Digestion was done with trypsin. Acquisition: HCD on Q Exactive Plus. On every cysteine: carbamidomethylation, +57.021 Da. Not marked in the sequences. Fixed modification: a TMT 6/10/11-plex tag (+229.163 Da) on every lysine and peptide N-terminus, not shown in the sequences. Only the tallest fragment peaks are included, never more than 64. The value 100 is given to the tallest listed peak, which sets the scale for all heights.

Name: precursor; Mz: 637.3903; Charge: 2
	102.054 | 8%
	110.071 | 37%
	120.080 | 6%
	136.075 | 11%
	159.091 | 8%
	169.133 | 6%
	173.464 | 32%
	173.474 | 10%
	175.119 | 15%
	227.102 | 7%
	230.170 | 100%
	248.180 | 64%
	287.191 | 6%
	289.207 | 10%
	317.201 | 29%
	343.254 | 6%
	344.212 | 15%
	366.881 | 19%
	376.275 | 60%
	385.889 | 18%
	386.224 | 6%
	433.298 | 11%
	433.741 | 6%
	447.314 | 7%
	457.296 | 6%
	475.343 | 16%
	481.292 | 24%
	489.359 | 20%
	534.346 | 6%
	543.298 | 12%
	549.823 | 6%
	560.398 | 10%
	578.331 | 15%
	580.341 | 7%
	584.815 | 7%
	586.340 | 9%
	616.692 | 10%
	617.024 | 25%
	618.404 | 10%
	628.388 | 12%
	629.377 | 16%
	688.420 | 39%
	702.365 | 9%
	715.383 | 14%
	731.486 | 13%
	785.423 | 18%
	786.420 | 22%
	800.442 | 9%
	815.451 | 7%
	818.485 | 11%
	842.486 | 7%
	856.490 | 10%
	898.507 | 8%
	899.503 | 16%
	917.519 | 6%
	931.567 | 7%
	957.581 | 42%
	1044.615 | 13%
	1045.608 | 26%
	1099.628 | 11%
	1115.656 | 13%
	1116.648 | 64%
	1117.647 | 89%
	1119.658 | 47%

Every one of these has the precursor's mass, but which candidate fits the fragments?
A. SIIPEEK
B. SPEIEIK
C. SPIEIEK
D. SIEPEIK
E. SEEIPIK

The answer is B.

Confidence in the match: 98%
Fragment annotation:
  230.170 intact tag
  376.275 y1
  957.581 y6
  317.201 b1
  489.359 y2
  785.423 b5
  731.486 y4
  628.388 precursor-H2O^2
  543.298 b3
  289.207 a1
  618.404 y3
  898.507 b6
  102.054 E immonium
Probably mixed in: NLEEAIK [z=2] - b2 457.296, y3 560.398, b3 586.340, b4 715.383, b5 786.420, y5 818.485, b6 899.503, y6 931.567